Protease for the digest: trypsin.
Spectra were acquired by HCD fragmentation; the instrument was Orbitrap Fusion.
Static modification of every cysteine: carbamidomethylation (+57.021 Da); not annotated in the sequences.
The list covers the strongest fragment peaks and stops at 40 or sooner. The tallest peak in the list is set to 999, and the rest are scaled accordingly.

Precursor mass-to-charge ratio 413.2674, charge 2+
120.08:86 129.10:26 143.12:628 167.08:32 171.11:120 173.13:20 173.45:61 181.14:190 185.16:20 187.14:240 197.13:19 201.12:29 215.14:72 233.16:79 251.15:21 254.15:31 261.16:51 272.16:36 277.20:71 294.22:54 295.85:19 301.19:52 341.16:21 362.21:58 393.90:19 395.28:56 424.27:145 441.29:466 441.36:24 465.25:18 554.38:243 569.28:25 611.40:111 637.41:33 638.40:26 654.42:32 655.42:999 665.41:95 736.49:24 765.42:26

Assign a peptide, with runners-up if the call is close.
* AVTIFIR(+6), confident, 99%

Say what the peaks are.
120.08 -> imm F, 143.12 -> a2, 171.11 -> b2, 173.13 -> internal VT-CO, 181.14 -> y1, 187.14 -> internal TI-CO, 197.13 -> internal TI-H2O, 201.12 -> internal VT, 215.14 -> internal TI, 233.16 -> internal IF-CO, 254.15 -> b3-H2O, 261.16 -> internal IF, 272.16 -> b3, 277.20 -> y2-NH3, 294.22 -> y2, 362.21 -> internal TIF, 424.27 -> y3-NH3, 441.29 -> y3, 554.38 -> y4, 637.41 -> y5-H2O, 638.40 -> y5-NH3, 655.42 -> y5, 736.49 -> y6-H2O

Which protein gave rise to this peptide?
T-complex protein 1 subunit epsilon (CCT5, P48643), residues 382 to 388 (not unique: other genes encoding it, 1).

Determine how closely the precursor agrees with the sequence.
Theory gives m/z 413.2681; the error is then -1.6 ppm.

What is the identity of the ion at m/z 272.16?
m/z 272.16 is due to b3, that is, the first 3 residues (AVT), charge 1+.

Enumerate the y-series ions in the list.
y1, y2, y3, y4 and y5.